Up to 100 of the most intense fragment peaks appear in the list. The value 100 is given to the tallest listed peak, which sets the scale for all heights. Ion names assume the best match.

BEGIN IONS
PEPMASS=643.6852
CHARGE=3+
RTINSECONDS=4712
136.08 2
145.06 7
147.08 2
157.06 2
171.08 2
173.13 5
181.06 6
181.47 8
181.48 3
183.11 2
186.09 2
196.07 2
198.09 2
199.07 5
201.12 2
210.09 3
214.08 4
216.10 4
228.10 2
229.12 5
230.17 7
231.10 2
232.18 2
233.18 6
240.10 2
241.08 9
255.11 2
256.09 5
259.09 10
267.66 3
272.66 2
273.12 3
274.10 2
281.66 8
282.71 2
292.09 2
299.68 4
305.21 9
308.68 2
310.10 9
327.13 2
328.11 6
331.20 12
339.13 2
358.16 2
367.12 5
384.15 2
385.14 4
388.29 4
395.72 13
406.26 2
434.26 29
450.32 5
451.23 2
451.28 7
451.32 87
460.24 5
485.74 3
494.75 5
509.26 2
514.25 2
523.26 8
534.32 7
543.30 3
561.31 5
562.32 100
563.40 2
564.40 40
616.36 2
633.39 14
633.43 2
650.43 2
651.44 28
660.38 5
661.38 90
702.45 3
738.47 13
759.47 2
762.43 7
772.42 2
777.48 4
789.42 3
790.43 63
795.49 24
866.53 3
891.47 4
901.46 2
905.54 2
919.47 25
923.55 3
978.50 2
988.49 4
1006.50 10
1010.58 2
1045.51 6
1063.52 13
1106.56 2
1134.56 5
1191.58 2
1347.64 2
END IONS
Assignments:
451.32,y1
564.40,y2
282.71,y2 2+
651.44,y3
738.47,y4
795.49,y5
866.53,y6
923.55,y7
1010.58,y8
434.26,b1
562.32,b2
661.38,b3
790.43,b4
919.47,b5
1006.50,b6
1063.52,b7
1134.56,b8
1191.58,b9
633.43,y3-H2O
777.48,y5-H2O
905.54,y7-H2O
561.31,y9-H2O 2+
772.42,b4-H2O
901.46,b5-H2O
988.49,b6-H2O
1045.51,b7-H2O
1347.64,b11-H2O
406.26,a1
534.32,a2
633.39,a3
762.43,a4
891.47,a5
978.50,a6
1106.56,a8
145.06,int SG
173.13,int SL-CO
183.11,int SL-H2O
186.09,int GAG
198.09,int SGA-H2O
201.12,int SL
216.10,int SGA
229.12,int VE
231.10,int EE-CO
241.08,int EE-H2O
256.09,int ESG-H2O
259.09,int EE
273.12,int SGAG
274.10,int ESG
358.16,int VEE
305.21,cleaved tag
Best match: (+304.21)-EQVEESGAGSSLK(+304.21)
Certainty: near certain
Calculated mass: 1928.0348 Da | Error: -0.5 ppm | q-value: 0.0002 | Protein match: Golgb1 protein (Golgb1, B2RWW2) | Position in protein: 948-960

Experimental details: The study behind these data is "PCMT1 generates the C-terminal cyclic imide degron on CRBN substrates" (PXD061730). Organisms in this study: Homo sapiens and Mus musculus. Sample conditions: run type: fraction series; material: hippocampus; tmt channels: wild type and Crbn knockout mice (4 each); fraction: 10. Protease for the digest: trypsin. MS2 spectra: HCD, acquired on Orbitrap Eclipse.